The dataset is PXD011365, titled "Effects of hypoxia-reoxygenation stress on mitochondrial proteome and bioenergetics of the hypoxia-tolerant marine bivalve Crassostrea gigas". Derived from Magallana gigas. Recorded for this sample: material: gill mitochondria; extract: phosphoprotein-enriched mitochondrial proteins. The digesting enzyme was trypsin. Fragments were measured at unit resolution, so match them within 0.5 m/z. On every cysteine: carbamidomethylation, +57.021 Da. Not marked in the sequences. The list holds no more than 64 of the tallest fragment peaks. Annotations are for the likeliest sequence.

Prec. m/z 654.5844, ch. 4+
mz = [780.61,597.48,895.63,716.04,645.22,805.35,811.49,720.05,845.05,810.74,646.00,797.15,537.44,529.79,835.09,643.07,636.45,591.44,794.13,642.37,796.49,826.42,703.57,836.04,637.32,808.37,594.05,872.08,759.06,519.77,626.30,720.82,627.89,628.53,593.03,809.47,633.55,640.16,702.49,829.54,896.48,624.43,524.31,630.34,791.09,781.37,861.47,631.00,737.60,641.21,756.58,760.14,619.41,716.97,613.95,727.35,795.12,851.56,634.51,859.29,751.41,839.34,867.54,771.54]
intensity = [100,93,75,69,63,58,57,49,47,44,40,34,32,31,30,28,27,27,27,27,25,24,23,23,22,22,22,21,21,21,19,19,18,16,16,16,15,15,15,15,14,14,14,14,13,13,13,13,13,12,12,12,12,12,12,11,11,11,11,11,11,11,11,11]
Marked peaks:
ion	m/z
y10^2	537.44
y11^2	594.05
y13^2	716.04
y14^2	780.61
y15^2	845.05
y16^2	895.63
y16^3	597.48
b5	626.30
b6	727.35
b7	826.42
b14-18^2 or y21^3	811.49
Matches:
1. ALYDYTVTEEDELPLKAGDVFVK, 90%
Modifications: none; Calculated monoisotopic mass: 2614.3054 Da; Bond coverage: 8 of 22; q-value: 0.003; Measured neutral mass: 2614.308 Da